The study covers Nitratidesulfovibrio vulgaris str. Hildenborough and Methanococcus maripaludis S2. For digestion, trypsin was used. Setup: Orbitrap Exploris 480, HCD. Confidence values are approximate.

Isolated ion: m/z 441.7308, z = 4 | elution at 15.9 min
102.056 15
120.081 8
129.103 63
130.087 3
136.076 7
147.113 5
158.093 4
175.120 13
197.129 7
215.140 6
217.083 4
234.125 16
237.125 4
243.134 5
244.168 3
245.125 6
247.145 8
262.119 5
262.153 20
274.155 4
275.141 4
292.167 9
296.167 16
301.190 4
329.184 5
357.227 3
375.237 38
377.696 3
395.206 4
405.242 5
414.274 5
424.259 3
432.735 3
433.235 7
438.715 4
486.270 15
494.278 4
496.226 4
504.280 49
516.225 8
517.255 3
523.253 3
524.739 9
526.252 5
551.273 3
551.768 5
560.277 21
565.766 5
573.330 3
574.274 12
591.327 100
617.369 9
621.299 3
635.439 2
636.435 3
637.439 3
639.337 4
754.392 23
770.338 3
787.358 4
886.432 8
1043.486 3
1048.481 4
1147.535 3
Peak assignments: {"175.120": "y1", "262.153": "y2", "375.237": "y3", "504.280": "y4", "617.369": "y5", "262.119": "b2", "438.715": "b7^2+", "496.226": "b8^2+", "1048.481": "b9", "524.739": "b9^2+", "1147.535": "b10", "574.274": "b10^2+", "158.093": "y1-17", "245.125": "y2-17", "357.227": "y3-18", "486.270": "y4-18", "516.225": "b9-17^2+", "565.766": "b10-17^2+", "234.125": "a2", "102.056": "imm E", "120.081": "imm F"}
Rank 1: NFKKDENDGVIEISR 0.99
PTMs: none | Elemental formula: C75H122N22O27 | Theoretical neutral mass: 1762.8850 Da | Intensity explained: 39% | Backbone bonds with an ion: 9 of 14 | Taxon: Methanococcus maripaludis | Observed mass: 1762.894 Da